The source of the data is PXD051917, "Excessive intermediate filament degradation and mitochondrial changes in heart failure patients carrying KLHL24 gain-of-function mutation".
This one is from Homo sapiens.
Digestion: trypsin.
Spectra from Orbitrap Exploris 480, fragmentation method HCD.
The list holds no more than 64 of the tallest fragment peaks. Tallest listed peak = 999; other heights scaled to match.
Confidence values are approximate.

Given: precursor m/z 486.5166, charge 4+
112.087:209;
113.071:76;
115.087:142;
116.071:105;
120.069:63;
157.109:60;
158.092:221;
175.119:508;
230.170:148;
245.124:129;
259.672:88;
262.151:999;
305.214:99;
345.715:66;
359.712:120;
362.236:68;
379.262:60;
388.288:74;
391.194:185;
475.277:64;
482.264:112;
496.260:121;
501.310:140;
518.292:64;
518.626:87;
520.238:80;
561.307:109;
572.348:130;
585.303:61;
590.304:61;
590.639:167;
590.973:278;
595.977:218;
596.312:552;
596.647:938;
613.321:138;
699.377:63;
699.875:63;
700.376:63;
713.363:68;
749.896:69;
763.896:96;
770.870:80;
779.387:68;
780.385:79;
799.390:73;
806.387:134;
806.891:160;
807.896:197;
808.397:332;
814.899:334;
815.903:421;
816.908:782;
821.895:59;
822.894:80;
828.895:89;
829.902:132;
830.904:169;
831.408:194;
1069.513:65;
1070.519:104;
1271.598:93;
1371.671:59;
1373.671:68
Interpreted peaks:
- 175.119: y1+ +R
- 262.151: y2+ +S
- 391.194: y3+ +E
- 520.238: y4+ +E
- 613.321: y8++
- 713.363: y10++ +AE
- 362.236: b1+ +(+304.21)-G
- 259.672: b2++ +R
- 359.712: b4++ +AE
- 496.260: b7++ +GSE
- 475.277: b8+++ +K(+304.21)
- 518.292: b9+++ +E
- 561.307: b10+++ +E
- 157.109: y1-H2O+
- 158.092: y1-NH3+
- 245.124: y2-NH3+
- 501.310: b2-NH3+
- 572.348: b3-NH3+
- 482.264: precursor-NH3++++
- 112.087: imm(R-NH3)
- 305.214: whole tag
- 518.626: b9+++ 13C
Sequence: (+304.21)-GRAEGSEK(+304.21)EESR (confident, 99%)
Chemical formula: C67[13C]14H137N21[15N]4O29
Calculated mass: 1942.0365 Da
Precursor error: +0.4 ppm
Share of listed intensity explained: 35%
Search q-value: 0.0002
Protein: Leucine-rich repeat-containing protein 47 (LRRC47, Q8N1G4)
Residues: 270-281
Protein's organism: Homo sapiens
Measured neutral mass: 1942.037 Da
Residues whose order the peaks leave open: A3-E4, G5-E7